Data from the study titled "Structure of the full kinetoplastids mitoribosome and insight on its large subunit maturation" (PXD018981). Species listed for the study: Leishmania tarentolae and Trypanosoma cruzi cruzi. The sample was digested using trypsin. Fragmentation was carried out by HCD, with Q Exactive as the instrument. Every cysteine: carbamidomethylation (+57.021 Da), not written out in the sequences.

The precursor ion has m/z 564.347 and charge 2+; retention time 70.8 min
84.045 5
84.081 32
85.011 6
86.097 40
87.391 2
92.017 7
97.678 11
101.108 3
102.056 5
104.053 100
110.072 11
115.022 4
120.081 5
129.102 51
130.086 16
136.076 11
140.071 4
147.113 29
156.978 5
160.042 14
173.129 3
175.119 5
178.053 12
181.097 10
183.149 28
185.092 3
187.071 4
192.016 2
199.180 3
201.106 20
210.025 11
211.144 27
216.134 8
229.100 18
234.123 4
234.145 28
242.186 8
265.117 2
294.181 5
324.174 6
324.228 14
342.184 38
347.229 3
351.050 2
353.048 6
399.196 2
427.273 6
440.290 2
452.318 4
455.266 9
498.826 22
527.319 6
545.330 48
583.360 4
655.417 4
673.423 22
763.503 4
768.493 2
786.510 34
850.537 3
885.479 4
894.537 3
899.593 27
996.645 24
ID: MPLLKPTLSK - 99%
Modified residues: none; Theoretical neutral mass: 1126.6784 Da; Explained intensity: 79%; Bonds covered: 8 of 9; Taxon: Leishmania tarentolae
Marked peaks:
ion	m/z
imm(M)	104.053
y1-H2O	129.102
y5	545.330
imm(L/I)	86.097
b3	342.184
y7	786.510
imm(K-NH3)	84.081
y1	147.113
PL-CO internal	183.149
y2	234.145
PL internal	211.144
y8	899.593
y9	996.645
y6	673.423
y9(2+)	498.826
a2	201.106
b2	229.100
y1-NH3	130.086
PLL internal	324.228
b4	455.266
y2-H2O	216.134
LK internal	242.186
a4	427.273
y5-H2O	527.319
b3-H2O	324.174
b5	583.360
y6-H2O	655.417
y3	347.229
imm(K)	101.108
LKPT internal	440.290
y7-H2O	768.493